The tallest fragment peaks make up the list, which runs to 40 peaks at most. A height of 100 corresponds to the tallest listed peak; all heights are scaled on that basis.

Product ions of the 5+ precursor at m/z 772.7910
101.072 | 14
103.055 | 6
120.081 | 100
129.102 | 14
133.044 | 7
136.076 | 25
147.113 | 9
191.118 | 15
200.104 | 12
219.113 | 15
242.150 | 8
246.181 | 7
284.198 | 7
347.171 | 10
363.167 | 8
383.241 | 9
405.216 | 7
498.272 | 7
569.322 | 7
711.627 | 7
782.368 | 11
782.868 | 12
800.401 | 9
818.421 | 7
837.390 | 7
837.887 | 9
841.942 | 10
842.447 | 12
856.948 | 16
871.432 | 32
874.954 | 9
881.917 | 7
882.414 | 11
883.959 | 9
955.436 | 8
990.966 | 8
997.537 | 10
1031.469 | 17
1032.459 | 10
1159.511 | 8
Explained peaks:
- 147.113: y1
- 246.181: y2
- 383.241: y3
- 498.272: y4
- 871.432: y7
- 1031.469: y8
- 1159.511: y9
- 782.368: y12 2+
- 881.917: y14 2+
- 955.436: y15 2+
- 990.966: y16 2+
- 883.959: b14 2+
- 129.102: y1-H2O
- 837.390: y13-H2O 2+
- 837.887: y13-NH3 2+
- 818.421: b13-H2O 2+
- 874.954: b14-H2O 2+
- 191.118: int AF-CO
- 200.104: int AQ
- 219.113: int AF
- 242.150: int LQ
- 284.198: int ALV
- 347.171: int FAQ
- 363.167: int AQY
- 405.216: int QYL
- 101.072: immonium Q
- 120.081: immonium F
- 133.044: immonium C(cam)
- 136.076: immonium Y
- 782.868: y12 2+ isotope
- 882.414: y14 2+ isotope
Peptide matches:
1. FK(+162.05)DLGEENFKALVLIAFAQYLQQC(+57.02)PFEDHVK (prob. 0.25)
2. FKDLGEENFK(+162.05)ALVLIAFAQYLQQC(+57.02)PFEDHVK (prob. 0.10)
Localization is not certain.
Neutral mass: 3858.919 Da

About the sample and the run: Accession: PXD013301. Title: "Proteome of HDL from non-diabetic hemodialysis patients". Species of origin: Homo sapiens. The sample: material: HDL from plasma; clinical group: hemodialysis, non-diabetic. The peptides result from digestion with trypsin. Measured on Q Exactive.